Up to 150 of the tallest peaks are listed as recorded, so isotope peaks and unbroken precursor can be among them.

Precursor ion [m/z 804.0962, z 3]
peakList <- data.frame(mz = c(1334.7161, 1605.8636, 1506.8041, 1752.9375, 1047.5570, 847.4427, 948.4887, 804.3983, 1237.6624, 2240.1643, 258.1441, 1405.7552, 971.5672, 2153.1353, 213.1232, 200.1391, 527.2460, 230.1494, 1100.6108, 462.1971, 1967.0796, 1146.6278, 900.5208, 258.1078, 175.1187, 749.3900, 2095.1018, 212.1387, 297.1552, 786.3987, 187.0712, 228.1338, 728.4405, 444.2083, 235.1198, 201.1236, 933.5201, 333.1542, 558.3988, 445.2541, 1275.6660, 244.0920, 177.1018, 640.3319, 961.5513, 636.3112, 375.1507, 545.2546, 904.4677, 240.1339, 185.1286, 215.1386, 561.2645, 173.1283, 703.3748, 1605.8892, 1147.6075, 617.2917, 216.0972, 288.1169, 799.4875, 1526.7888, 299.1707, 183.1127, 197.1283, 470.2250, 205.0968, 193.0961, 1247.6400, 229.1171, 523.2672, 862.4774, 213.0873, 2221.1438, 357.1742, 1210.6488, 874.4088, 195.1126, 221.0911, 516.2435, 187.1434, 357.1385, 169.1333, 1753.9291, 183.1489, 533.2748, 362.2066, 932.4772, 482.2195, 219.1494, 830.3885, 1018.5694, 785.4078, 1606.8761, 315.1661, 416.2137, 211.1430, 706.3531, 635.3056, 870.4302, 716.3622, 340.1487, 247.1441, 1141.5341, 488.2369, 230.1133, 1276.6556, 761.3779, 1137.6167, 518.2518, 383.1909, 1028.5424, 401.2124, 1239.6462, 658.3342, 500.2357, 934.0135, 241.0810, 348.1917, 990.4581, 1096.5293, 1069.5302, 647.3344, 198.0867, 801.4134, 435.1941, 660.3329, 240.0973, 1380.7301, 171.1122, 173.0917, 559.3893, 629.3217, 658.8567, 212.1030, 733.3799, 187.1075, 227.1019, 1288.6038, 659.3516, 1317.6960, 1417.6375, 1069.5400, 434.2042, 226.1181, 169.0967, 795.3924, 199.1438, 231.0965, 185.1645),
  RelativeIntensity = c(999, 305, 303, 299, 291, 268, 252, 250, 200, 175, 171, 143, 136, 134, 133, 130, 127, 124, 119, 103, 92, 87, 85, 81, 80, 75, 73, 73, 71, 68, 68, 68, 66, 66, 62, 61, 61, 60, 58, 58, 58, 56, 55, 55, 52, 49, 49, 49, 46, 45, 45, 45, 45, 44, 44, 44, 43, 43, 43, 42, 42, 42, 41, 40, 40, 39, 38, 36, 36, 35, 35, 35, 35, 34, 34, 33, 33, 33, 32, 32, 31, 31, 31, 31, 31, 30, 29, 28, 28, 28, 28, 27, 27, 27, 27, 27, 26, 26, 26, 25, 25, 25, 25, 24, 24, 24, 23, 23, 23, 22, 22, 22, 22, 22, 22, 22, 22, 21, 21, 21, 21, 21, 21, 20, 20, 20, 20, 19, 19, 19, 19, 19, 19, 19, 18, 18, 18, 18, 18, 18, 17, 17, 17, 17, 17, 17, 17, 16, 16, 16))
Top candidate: (cam)-ISGETIFVTAPHEATAGIIGVNR
Match confidence: 75%
Next best: n/a
Interpreted peaks: 1334.7161 -> y13, 1605.8636 -> y16, 1506.8041 -> y15, 1752.9375 -> y17, 1237.6624 -> y12, 2240.1643 -> y22, 258.1441 -> b2, 1405.7552 -> y14, 971.5672 -> y10, 2153.1353 -> y21, 527.2460 -> b5-H2O, 230.1494 -> a2, 1100.6108 -> y11, 1967.0796 -> y19, 900.5208 -> y9, 175.1187 -> y1, 297.1552 -> b3-H2O, 187.0712 -> GE internal, 728.4405 -> y7, 444.2083 -> b4, 235.1198 -> PH internal, 201.1236 -> VT internal, 933.5201 -> y18++, 445.2541 -> y4, 640.3319 -> b6-H2O, 375.1507 -> SGET internal, 545.2546 -> b5, 904.4677 -> b8, 240.1339 -> b2-H2O, 215.1386 -> TI internal, 173.1283 -> VT-CO internal, 703.3748 -> y14++, 288.1169 -> GET internal, 799.4875 -> y8, 183.1127 -> VT-H2O internal, 197.1283 -> TI-H2O internal, 213.0873 -> ET-H2O internal, 187.1434 -> TI-CO internal, 1753.9291 -> y17 iso1, 362.2066 -> TIF internal, 219.1494 -> FV-CO internal, 1606.8761 -> y16 iso1, 315.1661 -> b3, 416.2137 -> a4, 870.4302 -> b17++, 247.1441 -> FV internal, 230.1133 -> TAG internal, 658.3342 -> b6, 934.0135 -> y18++ iso1, 348.1917 -> FVT internal, 171.1122 -> b1, 173.0917 -> TA internal, 658.8567 -> y13-H2O++, 212.1030 -> TAG-H2O internal, 1317.6960 -> y13-NH3, 169.0967 -> AP internal, 231.0965 -> ET internal

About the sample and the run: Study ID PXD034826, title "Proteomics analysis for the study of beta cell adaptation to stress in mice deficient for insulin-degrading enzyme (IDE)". The analysed material came from Mus musculus. Conditions of this sample: strain: NOD; material: pancreatic islets. Protease for the digest: trypsin. The mass spectrometer was timsTOF. The peak lists were processed by MaxQuant, which moves fragments of known charge to their 1+ m/z.